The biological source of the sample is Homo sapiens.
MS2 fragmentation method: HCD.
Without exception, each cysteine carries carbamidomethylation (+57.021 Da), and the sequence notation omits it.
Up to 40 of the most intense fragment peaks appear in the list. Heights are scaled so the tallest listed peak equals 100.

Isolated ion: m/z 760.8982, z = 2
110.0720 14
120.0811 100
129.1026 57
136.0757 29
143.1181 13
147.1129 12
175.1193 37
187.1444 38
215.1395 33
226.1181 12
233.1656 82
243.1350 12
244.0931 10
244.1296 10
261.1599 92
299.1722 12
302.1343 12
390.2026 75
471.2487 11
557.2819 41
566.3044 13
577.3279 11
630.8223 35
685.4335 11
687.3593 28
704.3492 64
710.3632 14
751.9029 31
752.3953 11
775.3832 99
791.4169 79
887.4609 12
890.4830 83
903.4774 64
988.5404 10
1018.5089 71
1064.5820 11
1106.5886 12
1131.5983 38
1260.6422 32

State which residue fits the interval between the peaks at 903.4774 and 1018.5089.
Gap: 115.0315 | Match: aspartate (D) | Residue mass: 115.0269

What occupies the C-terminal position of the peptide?
It is arginine (R).

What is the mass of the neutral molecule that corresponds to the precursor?
1519.782 Da, obtained as 2 × (m/z − 1.00728).

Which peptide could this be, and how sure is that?
* FLEIDKAFSSHAR (secure)

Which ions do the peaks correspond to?
110.0720: imm(H), 120.0811: imm(F), 175.1193: y(1)+, 215.1395: int. LE-CO, 233.1656: a(2)+, 243.1350: int. LE, 244.1296: int. DK, 261.1599: b(2)+, 390.2026: b(3)+, 471.2487: int. LEID, 557.2819: y(5)+, 566.3044: y(10)++, 630.8223: y(11)++, 687.3593: y(12)++, 704.3492: y(6)+, 751.9029: prec-H2O++, 752.3953: prec-NH3++, 775.3832: y(7)+, 903.4774: y(8)+, 1018.5089: y(9)+, 1131.5983: y(10)+, 1260.6422: y(11)+

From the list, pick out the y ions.
y1, y5, y6, y7, y8, y9, y10, y11 and y12.

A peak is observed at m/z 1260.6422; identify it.
m/z 1260.6422, ion y(11)+, the last 11 residues (EIDKAFSSHAR), charge 1+.